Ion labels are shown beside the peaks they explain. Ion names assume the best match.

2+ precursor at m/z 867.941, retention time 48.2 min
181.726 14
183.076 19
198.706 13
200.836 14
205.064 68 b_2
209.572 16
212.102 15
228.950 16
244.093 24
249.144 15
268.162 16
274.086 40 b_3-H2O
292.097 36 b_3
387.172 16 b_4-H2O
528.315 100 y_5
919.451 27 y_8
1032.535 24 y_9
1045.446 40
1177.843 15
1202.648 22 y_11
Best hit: M(ox)GSIQGLIEM(diox)VPGLNK
Chance of being right: 0.40
Precursor neutral mass: 1733.867 Da

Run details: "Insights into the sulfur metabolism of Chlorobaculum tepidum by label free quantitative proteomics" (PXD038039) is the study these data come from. The analysed material came from Chlorobaculum tepidum TLS. Enzyme used for proteolysis: trypsin. Peptides were fragmented with HCD.